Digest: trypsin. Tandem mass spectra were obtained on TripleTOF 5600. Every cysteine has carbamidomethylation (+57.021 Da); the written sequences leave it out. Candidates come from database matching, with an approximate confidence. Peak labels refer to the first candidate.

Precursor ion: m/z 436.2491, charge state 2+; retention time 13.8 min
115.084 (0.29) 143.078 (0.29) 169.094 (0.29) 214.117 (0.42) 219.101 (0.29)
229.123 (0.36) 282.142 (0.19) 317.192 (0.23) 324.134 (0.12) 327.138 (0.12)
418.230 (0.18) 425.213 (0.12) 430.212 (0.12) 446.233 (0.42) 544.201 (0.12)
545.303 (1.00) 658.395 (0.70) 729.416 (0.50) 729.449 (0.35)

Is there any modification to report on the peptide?
No, none.

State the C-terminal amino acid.
R, that is, arginine.

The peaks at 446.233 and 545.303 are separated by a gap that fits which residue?
For a gap of 99.070, the match is valine (V), with residue mass 99.068.

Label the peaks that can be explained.
y5 545.303 | y7 729.416 | b3 214.117 | y4 446.233 | y3 317.192

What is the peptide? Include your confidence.
AAALVEAAR, probability 90%

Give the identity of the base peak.
m/z 545.303 represents y5, namely the last 5 residues (VEAAR), charge 1+.

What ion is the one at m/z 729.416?
What appears at m/z 729.416 is y7, namely the last 7 residues (ALVEAAR), charge 1+.

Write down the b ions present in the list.
b3.